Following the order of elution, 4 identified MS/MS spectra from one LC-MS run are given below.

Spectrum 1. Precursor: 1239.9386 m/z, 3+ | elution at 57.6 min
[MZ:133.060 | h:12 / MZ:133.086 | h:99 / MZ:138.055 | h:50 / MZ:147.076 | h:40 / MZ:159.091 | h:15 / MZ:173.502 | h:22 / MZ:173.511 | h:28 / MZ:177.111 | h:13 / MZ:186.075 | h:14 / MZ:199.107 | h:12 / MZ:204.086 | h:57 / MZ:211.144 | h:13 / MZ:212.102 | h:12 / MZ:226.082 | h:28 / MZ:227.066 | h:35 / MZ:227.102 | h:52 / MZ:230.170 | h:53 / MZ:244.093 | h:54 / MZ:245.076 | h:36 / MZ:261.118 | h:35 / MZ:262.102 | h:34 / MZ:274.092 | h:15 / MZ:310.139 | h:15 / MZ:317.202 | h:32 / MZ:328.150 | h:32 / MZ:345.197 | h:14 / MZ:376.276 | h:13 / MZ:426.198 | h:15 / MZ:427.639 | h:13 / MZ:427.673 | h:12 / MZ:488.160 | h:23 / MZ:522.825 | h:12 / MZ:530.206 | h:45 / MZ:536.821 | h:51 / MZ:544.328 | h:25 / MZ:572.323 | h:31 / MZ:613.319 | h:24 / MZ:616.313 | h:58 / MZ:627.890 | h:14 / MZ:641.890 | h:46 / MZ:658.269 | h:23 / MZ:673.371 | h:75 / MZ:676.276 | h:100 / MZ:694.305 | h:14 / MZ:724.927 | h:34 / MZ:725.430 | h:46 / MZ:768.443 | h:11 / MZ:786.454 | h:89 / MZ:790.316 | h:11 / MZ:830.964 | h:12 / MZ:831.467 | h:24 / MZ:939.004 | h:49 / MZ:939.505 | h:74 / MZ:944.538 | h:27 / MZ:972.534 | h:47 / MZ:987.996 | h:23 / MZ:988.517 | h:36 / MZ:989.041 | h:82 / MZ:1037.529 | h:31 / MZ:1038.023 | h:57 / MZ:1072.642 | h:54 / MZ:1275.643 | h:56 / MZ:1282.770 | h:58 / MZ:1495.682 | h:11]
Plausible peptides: {"[TMT6plex]-SPSDVK[TMT6plex]PLPS[Phospho]PDTDVPLSSVEIENPETSDQ": 0.90}
Peak annotations:
[MZ:133.060 | h:12 | assignment:unassigned / MZ:133.086 | h:99 | assignment:unassigned / MZ:138.055 | h:50 | assignment:unassigned / MZ:147.076 | h:40 | assignment:y_1 / MZ:159.091 | h:15 | assignment:unassigned / MZ:173.502 | h:22 | assignment:unassigned / MZ:173.511 | h:28 | assignment:unassigned / MZ:177.111 | h:13 | assignment:unassigned / MZ:186.075 | h:14 | assignment:unassigned / MZ:199.107 | h:12 | assignment:unassigned / MZ:204.086 | h:57 | assignment:unassigned / MZ:211.144 | h:13 | assignment:unassigned / MZ:212.102 | h:12 | assignment:unassigned / MZ:226.082 | h:28 | assignment:unassigned / MZ:227.066 | h:35 | assignment:unassigned / MZ:227.102 | h:52 | assignment:unassigned / MZ:230.170 | h:53 | assignment:whole tag / MZ:244.093 | h:54 | assignment:y_2-H2O / MZ:245.076 | h:36 | assignment:y_2-NH3 / MZ:261.118 | h:35 | assignment:unassigned / MZ:262.102 | h:34 | assignment:y_2 / MZ:274.092 | h:15 | assignment:unassigned / MZ:310.139 | h:15 | assignment:PET-H2O internal / MZ:317.202 | h:32 | assignment:b_1 / MZ:328.150 | h:32 | assignment:PET internal / MZ:345.197 | h:14 | assignment:unassigned / MZ:376.276 | h:13 | assignment:unassigned / MZ:426.198 | h:15 | assignment:unassigned / MZ:427.639 | h:13 | assignment:unassigned / MZ:427.673 | h:12 | assignment:unassigned / MZ:488.160 | h:23 | assignment:unassigned / MZ:522.825 | h:12 | assignment:unassigned / MZ:530.206 | h:45 | assignment:PETSD internal / MZ:536.821 | h:51 | assignment:b_6^2+ / MZ:544.328 | h:25 | assignment:unassigned / MZ:572.323 | h:31 | assignment:unassigned / MZ:613.319 | h:24 | assignment:PLSSVE internal / MZ:616.313 | h:58 | assignment:b_4 / MZ:627.890 | h:14 | assignment:unassigned / MZ:641.890 | h:46 | assignment:b_8^2+ / MZ:658.269 | h:23 | assignment:y_6-H2O / MZ:673.371 | h:75 | assignment:unassigned / MZ:676.276 | h:100 | assignment:y_6 / MZ:694.305 | h:14 | assignment:unassigned / MZ:724.927 | h:34 | assignment:b_10-H3PO4^2+ / MZ:725.430 | h:46 | assignment:b_10-H3PO4^2+ isotope / MZ:768.443 | h:11 | assignment:unassigned / MZ:786.454 | h:89 | assignment:unassigned / MZ:790.316 | h:11 | assignment:y_7 / MZ:830.964 | h:12 | assignment:b_12-H3PO4^2+ / MZ:831.467 | h:24 | assignment:unassigned / MZ:939.004 | h:49 | assignment:b_14-H3PO4^2+ / MZ:939.505 | h:74 | assignment:b_14-H3PO4^2+ isotope / MZ:944.538 | h:27 | assignment:unassigned / MZ:972.534 | h:47 | assignment:unassigned / MZ:987.996 | h:23 | assignment:b_14^2+ / MZ:988.517 | h:36 | assignment:unassigned / MZ:989.041 | h:82 | assignment:unassigned / MZ:1037.529 | h:31 | assignment:b_15^2+ / MZ:1038.023 | h:57 | assignment:b_15^2+ isotope / MZ:1072.642 | h:54 | assignment:b_6 / MZ:1275.643 | h:56 | assignment:unassigned / MZ:1282.770 | h:58 | assignment:b_8 / MZ:1495.682 | h:11 | assignment:unassigned]

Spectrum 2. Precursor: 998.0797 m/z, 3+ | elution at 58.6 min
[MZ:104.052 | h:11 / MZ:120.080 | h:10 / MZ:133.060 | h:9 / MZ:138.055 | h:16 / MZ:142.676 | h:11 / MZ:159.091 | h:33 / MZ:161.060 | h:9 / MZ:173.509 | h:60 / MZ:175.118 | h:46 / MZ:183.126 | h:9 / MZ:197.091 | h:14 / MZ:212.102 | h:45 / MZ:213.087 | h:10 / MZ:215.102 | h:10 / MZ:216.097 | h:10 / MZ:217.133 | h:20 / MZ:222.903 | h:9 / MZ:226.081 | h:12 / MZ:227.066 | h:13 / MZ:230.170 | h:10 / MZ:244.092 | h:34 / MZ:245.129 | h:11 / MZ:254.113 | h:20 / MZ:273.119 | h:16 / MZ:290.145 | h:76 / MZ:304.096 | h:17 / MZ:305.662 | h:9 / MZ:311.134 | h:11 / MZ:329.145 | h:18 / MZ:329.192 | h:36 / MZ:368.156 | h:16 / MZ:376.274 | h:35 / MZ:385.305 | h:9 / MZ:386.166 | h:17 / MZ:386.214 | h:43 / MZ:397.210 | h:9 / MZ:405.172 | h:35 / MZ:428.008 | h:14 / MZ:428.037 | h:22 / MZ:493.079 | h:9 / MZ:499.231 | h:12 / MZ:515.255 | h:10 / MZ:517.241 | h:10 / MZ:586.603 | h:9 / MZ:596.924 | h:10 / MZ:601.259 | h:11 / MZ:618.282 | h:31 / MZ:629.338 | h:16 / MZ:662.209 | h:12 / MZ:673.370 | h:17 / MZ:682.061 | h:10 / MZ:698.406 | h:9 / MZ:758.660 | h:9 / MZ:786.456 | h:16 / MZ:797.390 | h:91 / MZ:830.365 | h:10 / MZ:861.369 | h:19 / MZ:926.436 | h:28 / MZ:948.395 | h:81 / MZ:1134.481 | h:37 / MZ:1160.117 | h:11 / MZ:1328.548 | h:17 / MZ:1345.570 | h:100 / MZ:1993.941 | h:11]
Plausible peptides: {"[Acetyl]-ATGGGPFEDGMNDQDLPNWSNENVDDR": 0.90}
Peak annotations:
[MZ:104.052 | h:11 | assignment:Imm-M / MZ:120.080 | h:10 | assignment:Imm-F / MZ:133.060 | h:9 | assignment:unassigned / MZ:138.055 | h:16 | assignment:unassigned / MZ:142.676 | h:11 | assignment:unassigned / MZ:159.091 | h:33 | assignment:Imm-W / MZ:161.060 | h:9 | assignment:unassigned / MZ:173.509 | h:60 | assignment:unassigned / MZ:175.118 | h:46 | assignment:y_1 / MZ:183.126 | h:9 | assignment:unassigned / MZ:197.091 | h:14 | assignment:b_2-H2O / MZ:212.102 | h:45 | assignment:PN internal / MZ:213.087 | h:10 | assignment:unassigned / MZ:215.102 | h:10 | assignment:b_2 / MZ:216.097 | h:10 | assignment:TGG internal / MZ:217.133 | h:20 | assignment:PF-CO internal / MZ:222.903 | h:9 | assignment:unassigned / MZ:226.081 | h:12 | assignment:unassigned / MZ:227.066 | h:13 | assignment:unassigned / MZ:230.170 | h:10 | assignment:unassigned / MZ:244.092 | h:34 | assignment:DQ internal / MZ:245.129 | h:11 | assignment:PF internal / MZ:254.113 | h:20 | assignment:b_3-H2O / MZ:273.119 | h:16 | assignment:y_2-NH3 / MZ:290.145 | h:76 | assignment:y_2 / MZ:304.096 | h:17 | assignment:DGM internal / MZ:305.662 | h:9 | assignment:unassigned / MZ:311.134 | h:11 | assignment:b_4-H2O / MZ:329.145 | h:18 | assignment:b_4 / MZ:329.192 | h:36 | assignment:unassigned / MZ:368.156 | h:16 | assignment:b_5-H2O / MZ:376.274 | h:35 | assignment:unassigned / MZ:385.305 | h:9 | assignment:unassigned / MZ:386.166 | h:17 | assignment:b_5 / MZ:386.214 | h:43 | assignment:unassigned / MZ:397.210 | h:9 | assignment:unassigned / MZ:405.172 | h:35 | assignment:y_3 / MZ:428.008 | h:14 | assignment:unassigned / MZ:428.037 | h:22 | assignment:unassigned / MZ:493.079 | h:9 | assignment:unassigned / MZ:499.231 | h:12 | assignment:unassigned / MZ:515.255 | h:10 | assignment:unassigned / MZ:517.241 | h:10 | assignment:unassigned / MZ:586.603 | h:9 | assignment:unassigned / MZ:596.924 | h:10 | assignment:unassigned / MZ:601.259 | h:11 | assignment:y_5-NH3 / MZ:618.282 | h:31 | assignment:y_5 / MZ:629.338 | h:16 | assignment:unassigned / MZ:662.209 | h:12 | assignment:unassigned / MZ:673.370 | h:17 | assignment:unassigned / MZ:682.061 | h:10 | assignment:unassigned / MZ:698.406 | h:9 | assignment:unassigned / MZ:758.660 | h:9 | assignment:unassigned / MZ:786.456 | h:16 | assignment:unassigned / MZ:797.390 | h:91 | assignment:unassigned / MZ:830.365 | h:10 | assignment:unassigned / MZ:861.369 | h:19 | assignment:y_7 / MZ:926.436 | h:28 | assignment:unassigned / MZ:948.395 | h:81 | assignment:y_8 / MZ:1134.481 | h:37 | assignment:y_9 / MZ:1160.117 | h:11 | assignment:unassigned / MZ:1328.548 | h:17 | assignment:y_11-NH3 / MZ:1345.570 | h:100 | assignment:y_11 / MZ:1993.941 | h:11 | assignment:unassigned]

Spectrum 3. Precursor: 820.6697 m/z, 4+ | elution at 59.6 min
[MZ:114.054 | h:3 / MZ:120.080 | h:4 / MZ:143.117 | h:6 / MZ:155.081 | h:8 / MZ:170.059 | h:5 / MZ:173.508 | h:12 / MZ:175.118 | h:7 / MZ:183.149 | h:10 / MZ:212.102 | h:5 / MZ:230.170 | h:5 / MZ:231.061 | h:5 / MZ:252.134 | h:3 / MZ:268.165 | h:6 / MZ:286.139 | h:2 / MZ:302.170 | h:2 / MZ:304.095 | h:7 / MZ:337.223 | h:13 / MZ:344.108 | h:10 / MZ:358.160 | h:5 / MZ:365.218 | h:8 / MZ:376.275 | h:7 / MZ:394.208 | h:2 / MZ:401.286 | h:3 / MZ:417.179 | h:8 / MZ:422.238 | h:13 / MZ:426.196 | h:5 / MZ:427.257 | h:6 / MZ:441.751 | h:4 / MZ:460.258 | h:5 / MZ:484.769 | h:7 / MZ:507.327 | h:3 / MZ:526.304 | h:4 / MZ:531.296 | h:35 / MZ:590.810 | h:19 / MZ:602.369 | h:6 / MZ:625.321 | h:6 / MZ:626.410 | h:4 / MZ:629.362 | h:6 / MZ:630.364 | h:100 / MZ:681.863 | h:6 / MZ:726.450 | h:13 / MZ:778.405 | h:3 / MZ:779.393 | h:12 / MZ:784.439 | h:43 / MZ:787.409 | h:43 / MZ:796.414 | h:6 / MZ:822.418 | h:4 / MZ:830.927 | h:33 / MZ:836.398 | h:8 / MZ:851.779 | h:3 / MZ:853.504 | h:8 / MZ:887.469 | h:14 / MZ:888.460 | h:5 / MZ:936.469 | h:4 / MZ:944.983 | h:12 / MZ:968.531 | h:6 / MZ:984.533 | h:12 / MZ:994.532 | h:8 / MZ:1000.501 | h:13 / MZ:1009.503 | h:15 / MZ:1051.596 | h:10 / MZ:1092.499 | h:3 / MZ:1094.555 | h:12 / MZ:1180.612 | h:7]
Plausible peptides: {"[TMT6plex]-ETAVPGPLGIEDISPNLS[Phospho]PDDK[TMT6plex]SFSR": 0.99}
Peak annotations:
[MZ:114.054 | h:3 | assignment:unassigned / MZ:120.080 | h:4 | assignment:Imm-F / MZ:143.117 | h:6 | assignment:unassigned / MZ:155.081 | h:8 | assignment:PG internal / MZ:170.059 | h:5 | assignment:unassigned / MZ:173.508 | h:12 | assignment:unassigned / MZ:175.118 | h:7 | assignment:y_1 / MZ:183.149 | h:10 | assignment:unassigned / MZ:212.102 | h:5 | assignment:PN internal / MZ:230.170 | h:5 | assignment:whole tag / MZ:231.061 | h:5 | assignment:DD internal / MZ:252.134 | h:3 | assignment:PGP internal / MZ:268.165 | h:6 | assignment:AVP internal / MZ:286.139 | h:2 | assignment:unassigned / MZ:302.170 | h:2 | assignment:unassigned / MZ:304.095 | h:7 | assignment:unassigned / MZ:337.223 | h:13 | assignment:unassigned / MZ:344.108 | h:10 | assignment:unassigned / MZ:358.160 | h:5 | assignment:IED internal / MZ:365.218 | h:8 | assignment:PGPL internal / MZ:376.275 | h:7 | assignment:unassigned / MZ:394.208 | h:2 | assignment:y_8^3+ / MZ:401.286 | h:3 | assignment:unassigned / MZ:417.179 | h:8 | assignment:unassigned / MZ:422.238 | h:13 | assignment:PGPLG internal / MZ:426.196 | h:5 | assignment:unassigned / MZ:427.257 | h:6 | assignment:y_5^2+ / MZ:441.751 | h:4 | assignment:unassigned / MZ:460.258 | h:5 | assignment:b_2 / MZ:484.769 | h:7 | assignment:y_6^2+ / MZ:507.327 | h:3 | assignment:unassigned / MZ:526.304 | h:4 | assignment:unassigned / MZ:531.296 | h:35 | assignment:b_3 / MZ:590.810 | h:19 | assignment:y_8^2+ / MZ:602.369 | h:6 | assignment:a_4 / MZ:625.321 | h:6 | assignment:y_9-H3PO4^2+ / MZ:626.410 | h:4 | assignment:unassigned / MZ:629.362 | h:6 | assignment:unassigned / MZ:630.364 | h:100 | assignment:b_4 / MZ:681.863 | h:6 | assignment:y_10-H3PO4^2+ / MZ:726.450 | h:13 | assignment:unassigned / MZ:778.405 | h:3 | assignment:unassigned / MZ:779.393 | h:12 | assignment:unassigned / MZ:784.439 | h:43 | assignment:b_6 / MZ:787.409 | h:43 | assignment:y_12-H3PO4^2+ / MZ:796.414 | h:6 | assignment:unassigned / MZ:822.418 | h:4 | assignment:unassigned / MZ:830.927 | h:33 | assignment:y_13-H3PO4^2+ / MZ:836.398 | h:8 | assignment:y_12^2+ / MZ:851.779 | h:3 | assignment:unassigned / MZ:853.504 | h:8 | assignment:y_5 / MZ:887.469 | h:14 | assignment:y_14-H3PO4^2+ / MZ:888.460 | h:5 | assignment:unassigned / MZ:936.469 | h:4 | assignment:unassigned / MZ:944.983 | h:12 | assignment:y_15-H3PO4^2+ / MZ:968.531 | h:6 | assignment:y_6 / MZ:984.533 | h:12 | assignment:unassigned / MZ:994.532 | h:8 | assignment:unassigned / MZ:1000.501 | h:13 | assignment:unassigned / MZ:1009.503 | h:15 | assignment:y_16-H3PO4^2+ / MZ:1051.596 | h:10 | assignment:b_9 / MZ:1092.499 | h:3 | assignment:unassigned / MZ:1094.555 | h:12 | assignment:y_18-H3PO4^2+ / MZ:1180.612 | h:7 | assignment:y_8]

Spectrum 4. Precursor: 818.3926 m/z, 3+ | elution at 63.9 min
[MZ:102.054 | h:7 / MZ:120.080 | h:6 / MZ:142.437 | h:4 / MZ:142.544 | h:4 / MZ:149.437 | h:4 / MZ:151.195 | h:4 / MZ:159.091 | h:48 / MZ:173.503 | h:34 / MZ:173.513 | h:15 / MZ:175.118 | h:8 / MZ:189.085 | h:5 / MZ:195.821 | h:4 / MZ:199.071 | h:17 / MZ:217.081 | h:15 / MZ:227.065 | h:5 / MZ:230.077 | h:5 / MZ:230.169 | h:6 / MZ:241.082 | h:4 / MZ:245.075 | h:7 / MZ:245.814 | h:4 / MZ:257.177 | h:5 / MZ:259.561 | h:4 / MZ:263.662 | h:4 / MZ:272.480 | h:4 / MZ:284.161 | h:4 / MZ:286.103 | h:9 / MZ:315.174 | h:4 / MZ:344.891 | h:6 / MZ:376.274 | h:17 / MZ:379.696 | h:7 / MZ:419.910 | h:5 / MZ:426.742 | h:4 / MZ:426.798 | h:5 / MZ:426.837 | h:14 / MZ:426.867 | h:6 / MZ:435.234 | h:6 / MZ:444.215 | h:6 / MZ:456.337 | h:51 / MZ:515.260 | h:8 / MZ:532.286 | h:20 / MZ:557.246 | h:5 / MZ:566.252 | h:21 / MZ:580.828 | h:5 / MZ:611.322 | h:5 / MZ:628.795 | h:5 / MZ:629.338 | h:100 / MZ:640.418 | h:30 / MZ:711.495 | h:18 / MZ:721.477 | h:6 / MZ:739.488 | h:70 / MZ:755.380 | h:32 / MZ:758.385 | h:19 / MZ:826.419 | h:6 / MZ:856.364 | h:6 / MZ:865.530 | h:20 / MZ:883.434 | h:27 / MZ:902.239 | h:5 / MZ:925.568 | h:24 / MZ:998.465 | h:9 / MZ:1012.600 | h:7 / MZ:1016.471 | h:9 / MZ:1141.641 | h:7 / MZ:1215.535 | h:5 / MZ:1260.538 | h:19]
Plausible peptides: {"[TMT6plex]-LLPSVWSESEDGAGS[Phospho]PPPYR": 0.99}
Peak annotations:
[MZ:102.054 | h:7 | assignment:Imm-E / MZ:120.080 | h:6 | assignment:unassigned / MZ:142.437 | h:4 | assignment:unassigned / MZ:142.544 | h:4 | assignment:unassigned / MZ:149.437 | h:4 | assignment:unassigned / MZ:151.195 | h:4 | assignment:unassigned / MZ:159.091 | h:48 | assignment:Imm-W / MZ:173.503 | h:34 | assignment:unassigned / MZ:173.513 | h:15 | assignment:unassigned / MZ:175.118 | h:8 | assignment:y_1 / MZ:189.085 | h:5 | assignment:SE-CO internal / MZ:195.821 | h:4 | assignment:unassigned / MZ:199.071 | h:17 | assignment:SE-H2O internal / MZ:217.081 | h:15 | assignment:SE internal / MZ:227.065 | h:5 | assignment:ED-H2O internal / MZ:230.077 | h:5 | assignment:unassigned / MZ:230.169 | h:6 | assignment:whole tag / MZ:241.082 | h:4 | assignment:unassigned / MZ:245.075 | h:7 | assignment:ED internal / MZ:245.814 | h:4 | assignment:unassigned / MZ:257.177 | h:5 | assignment:unassigned / MZ:259.561 | h:4 | assignment:unassigned / MZ:263.662 | h:4 | assignment:unassigned / MZ:272.480 | h:4 | assignment:unassigned / MZ:284.161 | h:4 | assignment:PSV internal / MZ:286.103 | h:9 | assignment:unassigned / MZ:315.174 | h:4 | assignment:y_5^2+ / MZ:344.891 | h:6 | assignment:unassigned / MZ:376.274 | h:17 | assignment:unassigned / MZ:379.696 | h:7 | assignment:unassigned / MZ:419.910 | h:5 | assignment:unassigned / MZ:426.742 | h:4 | assignment:unassigned / MZ:426.798 | h:5 | assignment:unassigned / MZ:426.837 | h:14 | assignment:unassigned / MZ:426.867 | h:6 | assignment:unassigned / MZ:435.234 | h:6 | assignment:y_3 / MZ:444.215 | h:6 | assignment:unassigned / MZ:456.337 | h:51 | assignment:b_2 / MZ:515.260 | h:8 | assignment:y_4-NH3 / MZ:532.286 | h:20 | assignment:y_4 / MZ:557.246 | h:5 | assignment:unassigned / MZ:566.252 | h:21 | assignment:unassigned / MZ:580.828 | h:5 | assignment:unassigned / MZ:611.322 | h:5 | assignment:unassigned / MZ:628.795 | h:5 | assignment:unassigned / MZ:629.338 | h:100 | assignment:y_5 / MZ:640.418 | h:30 | assignment:b_4 / MZ:711.495 | h:18 | assignment:a_5 / MZ:721.477 | h:6 | assignment:b_5-H2O / MZ:739.488 | h:70 | assignment:b_5 / MZ:755.380 | h:32 | assignment:y_7-H3PO4 / MZ:758.385 | h:19 | assignment:unassigned / MZ:826.419 | h:6 | assignment:y_8-H3PO4 / MZ:856.364 | h:6 | assignment:unassigned / MZ:865.530 | h:20 | assignment:unassigned / MZ:883.434 | h:27 | assignment:y_9-H3PO4 / MZ:902.239 | h:5 | assignment:unassigned / MZ:925.568 | h:24 | assignment:b_6 / MZ:998.465 | h:9 | assignment:y_10-H3PO4 / MZ:1012.600 | h:7 | assignment:b_7 / MZ:1016.471 | h:9 | assignment:unassigned / MZ:1141.641 | h:7 | assignment:b_8 / MZ:1215.535 | h:5 | assignment:unassigned / MZ:1260.538 | h:19 | assignment:unassigned]

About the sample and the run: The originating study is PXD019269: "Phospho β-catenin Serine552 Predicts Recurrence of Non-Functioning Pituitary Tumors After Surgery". The material is from Homo sapiens. SDS lysis of frozen tumour tissue, pooling per subgroup, trypsin digestion, TMT 4-plex labelling, basic pH RP fractionation into 12 fractions, TiO2 phosphopeptide enrichment; nanoLC-MS/MS on Orbitrap Fusion/Velos, HCD, data-dependent. Experimental condition: material: pituitary tumour tissue; clinical group: non-functioning pituitary tumour; extract: TiO2 phosphopeptide enrichment; tmt channels: non-invasive/non-recurrent (126), invasive (127, 129), recurrent (130); fraction: bRPLC fraction 12. Enzyme used for proteolysis: trypsin. Fragmentation by HCD.